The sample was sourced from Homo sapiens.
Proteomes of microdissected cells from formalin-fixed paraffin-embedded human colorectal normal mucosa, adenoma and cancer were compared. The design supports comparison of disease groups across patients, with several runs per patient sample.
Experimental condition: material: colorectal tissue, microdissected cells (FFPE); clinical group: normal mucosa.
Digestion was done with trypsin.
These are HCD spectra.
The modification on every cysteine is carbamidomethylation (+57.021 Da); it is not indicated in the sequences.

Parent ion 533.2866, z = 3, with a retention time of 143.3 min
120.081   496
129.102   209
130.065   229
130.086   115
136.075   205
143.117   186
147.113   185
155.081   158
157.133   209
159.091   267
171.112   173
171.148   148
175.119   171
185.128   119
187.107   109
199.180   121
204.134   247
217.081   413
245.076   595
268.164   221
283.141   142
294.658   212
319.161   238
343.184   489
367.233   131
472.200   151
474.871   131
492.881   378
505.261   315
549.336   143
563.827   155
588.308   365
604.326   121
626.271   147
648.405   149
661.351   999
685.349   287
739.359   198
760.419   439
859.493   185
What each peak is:
- y(1), 147.113
- y(2), 204.134
- y(3), 319.161
- y(5), 505.261
- y(6), 604.326
- y(7), 661.351
- y(8), 760.419
- y(9), 859.493
- y(12)²⁺, 563.827
- b(2), 245.076
- b(5), 472.200
- b(7), 626.271
- b(8), 739.359
- y(1)-H2O, 129.102
- y(1)-NH3, 130.086
- y(2)-NH3, 187.107
- a(2), 217.081
- internal GI-CO, 143.117
- internal PG, 155.081
- internal GI, 171.112
- internal PGI, 268.164
- internal GAPG, 283.141
- internal PGIV, 367.233
Suggested sequence: DEVGAPGIVVGVSVDGK (prob. 99%)
Modifications: none
Elemental formula: C69H116N18O25
Calculated monoisotopic mass: 1596.8359 Da
Error: +1.3 ppm
Protein: Serine beta-lactamase-like protein LACTB, mitochondrial (LACTB, P83111)
Location: 120-136
Observed mass: 1596.838 Da